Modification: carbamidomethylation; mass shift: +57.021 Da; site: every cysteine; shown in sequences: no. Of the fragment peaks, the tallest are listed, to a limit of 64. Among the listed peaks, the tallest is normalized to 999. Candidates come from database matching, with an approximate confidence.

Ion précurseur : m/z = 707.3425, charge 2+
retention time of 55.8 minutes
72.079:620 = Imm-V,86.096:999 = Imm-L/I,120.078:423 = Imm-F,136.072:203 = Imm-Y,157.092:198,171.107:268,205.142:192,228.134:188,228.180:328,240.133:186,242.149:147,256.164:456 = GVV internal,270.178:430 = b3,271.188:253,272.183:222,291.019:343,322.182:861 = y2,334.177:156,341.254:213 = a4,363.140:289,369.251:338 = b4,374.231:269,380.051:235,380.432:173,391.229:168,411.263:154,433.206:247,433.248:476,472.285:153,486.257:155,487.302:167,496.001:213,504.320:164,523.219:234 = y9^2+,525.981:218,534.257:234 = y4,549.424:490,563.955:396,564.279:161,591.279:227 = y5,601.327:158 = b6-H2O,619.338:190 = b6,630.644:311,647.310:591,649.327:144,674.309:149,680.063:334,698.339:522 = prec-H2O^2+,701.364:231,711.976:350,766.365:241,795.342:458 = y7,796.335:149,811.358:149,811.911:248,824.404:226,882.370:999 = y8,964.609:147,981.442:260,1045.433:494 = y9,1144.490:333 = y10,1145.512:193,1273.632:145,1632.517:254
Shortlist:
- IGVVYSGM(ox)GPDFR - 0.99
PTMs: oxidation on M8 | Calculated monoisotopic mass: 1412.6758 Da | Explained intensity: 44% | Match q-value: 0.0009 | Protein match: Proteasome subunit alpha type (L484_009634, W9R4F2) | Measured neutral mass: 1412.670 Da | Cleavage: one end was not made by the enzyme

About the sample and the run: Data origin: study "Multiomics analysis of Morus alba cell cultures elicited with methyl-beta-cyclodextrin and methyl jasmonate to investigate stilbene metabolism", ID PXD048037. Species: Morus alba. Proteolytic enzyme: trypsin. Peptides were fragmented with CID and the spectra were recorded on 6550 iFunnel Q-TOF LC/MS.